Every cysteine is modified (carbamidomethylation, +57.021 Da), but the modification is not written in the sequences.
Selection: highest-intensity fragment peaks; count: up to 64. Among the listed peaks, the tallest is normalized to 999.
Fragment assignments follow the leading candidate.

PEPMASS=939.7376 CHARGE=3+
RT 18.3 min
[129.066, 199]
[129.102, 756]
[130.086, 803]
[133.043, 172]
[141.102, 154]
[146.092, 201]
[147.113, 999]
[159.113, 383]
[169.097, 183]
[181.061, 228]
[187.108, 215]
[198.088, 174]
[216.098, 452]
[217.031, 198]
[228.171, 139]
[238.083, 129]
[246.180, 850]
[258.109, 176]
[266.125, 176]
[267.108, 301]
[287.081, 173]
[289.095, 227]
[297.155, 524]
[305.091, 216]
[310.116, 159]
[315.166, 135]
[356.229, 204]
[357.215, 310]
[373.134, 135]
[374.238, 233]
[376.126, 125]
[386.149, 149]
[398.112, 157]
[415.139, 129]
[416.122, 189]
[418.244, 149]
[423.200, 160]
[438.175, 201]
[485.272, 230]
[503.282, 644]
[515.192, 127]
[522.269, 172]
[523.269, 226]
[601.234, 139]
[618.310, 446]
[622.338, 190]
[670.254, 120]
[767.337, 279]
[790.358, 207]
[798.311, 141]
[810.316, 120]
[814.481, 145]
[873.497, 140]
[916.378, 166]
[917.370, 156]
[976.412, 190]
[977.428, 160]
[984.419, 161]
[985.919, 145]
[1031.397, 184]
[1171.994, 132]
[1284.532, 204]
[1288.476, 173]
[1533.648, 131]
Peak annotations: 129.102 is y1-H2O; 130.086 is y1-NH3; 133.043 is C(cam) immonium; 147.113 is y1; 159.113 is a2; 169.097 is b2-H2O; 187.108 is b2; 198.088 is int SQ-H2O; 216.098 is int SQ; 228.171 is y2-H2O; 246.180 is y2; 258.109 is int EQ; 266.125 is int HQ; 267.108 is int EH; 287.081 is int CGS-H2O; 289.095 is int QC; 297.155 is b3-H2O; 305.091 is int CGS; 315.166 is b3; 356.229 is y3-H2O; 357.215 is y3-NH3; 373.134 is int DEQ; 374.238 is y3; 376.126 is int SQC; 438.175 is int HQGD; 485.272 is y4-H2O; 503.282 is y4; 515.192 is b5-NH3; 601.234 is b6-H2O; 618.310 is y5; 767.337 is y14²⁺; 790.358 is y7; 976.412 is y9; 977.428 is y18-NH3²⁺; 984.419 is b9; 985.919 is y18²⁺; 1171.994 is y22²⁺; 1284.532 is b12; 1533.648 is y14
Possible peptides:
* VSQCGSVEHQGDNRTGEGEGDDEQVK (firm)
Modifications: only the fixed ones | Source protein: Tellurite resistance protein (terE, B4EW71) | Order not fixed by the main ion series: V1-S2, G5-E8, Q10-D12, N13-E17, G18-E19, G20-D21

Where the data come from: Species in the dataset: Candida albicans and Proteus mirabilis HI4320. The sample: strain: HI4320; medium: KBM cell culture medium; treatment: none (unconditioned medium); time: 5 h. Enzyme used for proteolysis: trypsin. Data were collected on Q Exactive HF.